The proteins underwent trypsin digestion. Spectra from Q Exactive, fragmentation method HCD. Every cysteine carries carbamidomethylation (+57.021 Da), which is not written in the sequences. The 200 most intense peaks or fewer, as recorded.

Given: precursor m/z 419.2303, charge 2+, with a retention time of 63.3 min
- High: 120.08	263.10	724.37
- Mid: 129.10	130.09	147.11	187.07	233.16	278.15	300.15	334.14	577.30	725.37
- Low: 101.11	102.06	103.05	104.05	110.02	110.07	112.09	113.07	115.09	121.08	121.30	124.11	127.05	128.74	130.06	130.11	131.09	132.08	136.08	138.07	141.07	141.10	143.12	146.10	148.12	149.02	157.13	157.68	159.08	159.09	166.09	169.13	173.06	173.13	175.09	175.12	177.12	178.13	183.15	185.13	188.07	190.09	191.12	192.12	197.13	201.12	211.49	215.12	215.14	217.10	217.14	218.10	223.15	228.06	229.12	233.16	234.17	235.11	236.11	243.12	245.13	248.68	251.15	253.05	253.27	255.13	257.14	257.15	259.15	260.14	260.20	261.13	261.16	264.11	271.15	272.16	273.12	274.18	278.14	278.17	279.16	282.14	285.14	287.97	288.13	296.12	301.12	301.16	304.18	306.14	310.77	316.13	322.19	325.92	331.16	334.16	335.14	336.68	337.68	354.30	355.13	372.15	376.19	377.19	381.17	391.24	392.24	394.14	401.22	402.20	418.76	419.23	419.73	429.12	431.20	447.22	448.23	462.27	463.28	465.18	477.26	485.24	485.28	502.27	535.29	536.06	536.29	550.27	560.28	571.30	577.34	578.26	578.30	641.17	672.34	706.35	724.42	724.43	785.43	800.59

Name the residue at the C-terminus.
Lysine (K)

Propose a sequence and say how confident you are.
FIDAMLK, 85%; or IFDAMLK, 5%
The order of two neighbouring residues is in doubt.

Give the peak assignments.
imm. F 120.08, y5 577.30, a2 233.16, y1 147.11, y1-H2O 129.10, y1-NH3 130.09, internal DA 187.07, internal IDA 300.15, y4 462.27, imm. M 104.05, internal DA-CO 159.08, y3 391.24, y5 M+1 578.30, imm. F M+1 121.08, b4 447.22, prec++ 419.23, b2 261.16, internal ML-CO 217.14, a2 M+1 234.17, b3 376.19, y4 M+1 463.28, internal ID-CO 201.12, internal IDA M+1 301.16, b5 578.26, y1-H2O M+1 130.11, internal IDAM 431.20, imm. K 101.11, internal ML 245.13, b4 M+1 448.23, a5 550.27, internal DA M+1 188.07, y3 M+1 392.24, prec++ M+1 419.73, y1-NH3 M+1 131.09, b3 M+1 377.19, y2 260.20, y1 M+1 148.12, internal ID 229.12

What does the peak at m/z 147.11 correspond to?
At m/z 147.11 the ion is y1, which denotes the last residue (K), charge 1+.

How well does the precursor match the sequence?
The expected m/z is 419.2306, making the error -0.7 ppm.